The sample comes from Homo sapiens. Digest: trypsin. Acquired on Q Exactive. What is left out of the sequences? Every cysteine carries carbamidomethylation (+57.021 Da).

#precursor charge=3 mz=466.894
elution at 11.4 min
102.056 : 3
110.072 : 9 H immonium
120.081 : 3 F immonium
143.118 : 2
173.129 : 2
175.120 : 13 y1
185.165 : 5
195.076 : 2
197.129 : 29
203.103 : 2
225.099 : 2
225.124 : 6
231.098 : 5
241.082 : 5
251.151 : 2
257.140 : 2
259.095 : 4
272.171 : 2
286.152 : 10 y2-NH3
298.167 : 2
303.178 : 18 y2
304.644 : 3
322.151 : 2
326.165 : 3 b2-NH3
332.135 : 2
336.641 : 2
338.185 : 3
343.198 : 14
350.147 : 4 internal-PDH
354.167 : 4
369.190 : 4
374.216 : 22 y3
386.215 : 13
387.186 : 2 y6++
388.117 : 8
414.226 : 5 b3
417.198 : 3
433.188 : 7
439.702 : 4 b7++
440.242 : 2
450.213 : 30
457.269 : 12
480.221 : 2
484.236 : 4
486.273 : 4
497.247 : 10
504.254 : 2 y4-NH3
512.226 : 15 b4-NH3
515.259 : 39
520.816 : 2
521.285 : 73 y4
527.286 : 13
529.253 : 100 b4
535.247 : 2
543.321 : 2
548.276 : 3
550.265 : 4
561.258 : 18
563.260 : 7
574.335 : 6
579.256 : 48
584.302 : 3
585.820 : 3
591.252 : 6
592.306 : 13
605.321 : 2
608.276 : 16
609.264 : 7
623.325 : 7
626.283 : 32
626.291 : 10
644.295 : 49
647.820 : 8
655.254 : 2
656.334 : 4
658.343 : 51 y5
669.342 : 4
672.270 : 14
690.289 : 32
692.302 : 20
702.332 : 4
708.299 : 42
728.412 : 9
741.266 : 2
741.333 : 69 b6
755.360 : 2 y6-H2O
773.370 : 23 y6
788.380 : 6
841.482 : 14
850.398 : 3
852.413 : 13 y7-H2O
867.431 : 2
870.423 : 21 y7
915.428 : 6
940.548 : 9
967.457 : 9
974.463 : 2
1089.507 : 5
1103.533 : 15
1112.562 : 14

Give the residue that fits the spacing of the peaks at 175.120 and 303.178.
The peaks are 128.058 apart, matching glutamine (Q) with residue mass 128.059.

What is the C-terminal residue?
R (arginine).

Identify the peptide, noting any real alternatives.
RWADPDHFAQR (99%)